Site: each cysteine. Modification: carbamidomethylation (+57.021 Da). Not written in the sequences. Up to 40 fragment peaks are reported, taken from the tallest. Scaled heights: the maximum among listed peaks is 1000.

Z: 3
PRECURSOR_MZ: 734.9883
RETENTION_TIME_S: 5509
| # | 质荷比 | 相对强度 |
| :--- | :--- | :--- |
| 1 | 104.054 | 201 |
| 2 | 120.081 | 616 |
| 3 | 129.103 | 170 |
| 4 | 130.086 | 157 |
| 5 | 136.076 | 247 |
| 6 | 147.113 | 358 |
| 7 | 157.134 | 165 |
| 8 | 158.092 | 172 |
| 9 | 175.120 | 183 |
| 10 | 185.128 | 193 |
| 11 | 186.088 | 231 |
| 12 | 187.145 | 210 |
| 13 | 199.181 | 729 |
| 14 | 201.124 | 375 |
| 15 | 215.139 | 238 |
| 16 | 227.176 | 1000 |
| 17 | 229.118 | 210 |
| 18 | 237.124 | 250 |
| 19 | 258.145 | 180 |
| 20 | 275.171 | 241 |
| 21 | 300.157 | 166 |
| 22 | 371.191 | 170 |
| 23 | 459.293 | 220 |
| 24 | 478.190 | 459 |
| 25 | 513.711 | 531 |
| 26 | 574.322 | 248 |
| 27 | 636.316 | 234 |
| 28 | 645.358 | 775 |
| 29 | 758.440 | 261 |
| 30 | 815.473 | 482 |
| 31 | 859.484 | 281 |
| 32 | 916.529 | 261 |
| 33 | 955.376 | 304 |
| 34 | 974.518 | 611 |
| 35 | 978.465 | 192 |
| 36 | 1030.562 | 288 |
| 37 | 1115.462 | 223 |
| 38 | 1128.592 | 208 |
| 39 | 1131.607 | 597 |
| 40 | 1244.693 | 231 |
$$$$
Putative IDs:
1. NAELDDMMGTFNEVQEGFR (toss-up)
Labelled peaks: 175.120 (y1 +R) | 636.316 (y5) | 978.465 (y8 +NEV) | 186.088 (b2 +NA) | 158.092 (a2) | 104.054 (imm. M) | 120.081 (imm. F)

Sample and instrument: The enzyme used for digestion was trypsin. For these spectra the fragmentation method was HCD.